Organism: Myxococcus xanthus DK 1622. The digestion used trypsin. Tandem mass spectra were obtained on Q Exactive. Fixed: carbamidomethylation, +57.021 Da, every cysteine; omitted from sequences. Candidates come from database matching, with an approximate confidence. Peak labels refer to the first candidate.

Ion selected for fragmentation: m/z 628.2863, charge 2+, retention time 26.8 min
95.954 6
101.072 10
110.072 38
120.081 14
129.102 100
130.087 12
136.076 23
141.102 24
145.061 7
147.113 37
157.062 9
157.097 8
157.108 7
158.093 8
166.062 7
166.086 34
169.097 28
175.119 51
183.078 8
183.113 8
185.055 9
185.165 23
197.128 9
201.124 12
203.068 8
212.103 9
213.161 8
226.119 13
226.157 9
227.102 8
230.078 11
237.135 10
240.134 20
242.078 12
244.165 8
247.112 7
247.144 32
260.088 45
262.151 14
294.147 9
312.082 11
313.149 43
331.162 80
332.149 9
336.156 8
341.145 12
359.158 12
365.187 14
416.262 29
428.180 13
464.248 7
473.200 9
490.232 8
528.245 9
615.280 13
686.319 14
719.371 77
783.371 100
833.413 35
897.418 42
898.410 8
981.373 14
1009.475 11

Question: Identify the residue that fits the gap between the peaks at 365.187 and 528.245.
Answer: The residue mass of tyrosine (Y) is 163.063, which matches the gap of 163.058.

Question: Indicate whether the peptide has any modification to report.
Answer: Yes, it bears deamidation on N2 and oxidation on M11.

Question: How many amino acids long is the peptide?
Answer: Residue count: 12.

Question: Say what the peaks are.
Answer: 147.113 y1 | 294.147 y2 | 365.187 y3 | 528.245 y4 | 615.280 y5 | 686.319 y6 | 783.371 y7 | 897.418 y8 | 203.068 b2 | 260.088 b3 | 359.158 b4 | 473.200 b5 | 129.102 y1-H2O | 130.087 y1-NH3 | 464.248 y4-CH4SO | 719.371 y7-CH4SO | 833.413 y8-CH4SO | 490.232 y9-NH3 2+ | 185.055 b2-H2O | 242.078 b3-H2O | 341.145 b4-H2O | 331.162 a4 | 136.076 Imm-Y

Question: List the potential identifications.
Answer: SN[Deamidated]GVNPASYAM[Oxidation]K
Certainty: 99%
Alternatives: none in contention

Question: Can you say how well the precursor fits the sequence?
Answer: Since the calculated m/z is 628.2848, the error works out to +2.4 ppm.

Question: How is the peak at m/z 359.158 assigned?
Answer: Ion b4 is the peak at m/z 359.158: the first 4 residues (SNGV), charge 1+.

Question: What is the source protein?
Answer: PBS lyase HEAT-like repeat protein (MXAN_1397, Q1DCG9), residues 245 to 256.

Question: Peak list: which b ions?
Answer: b2, b3, b4 and b5.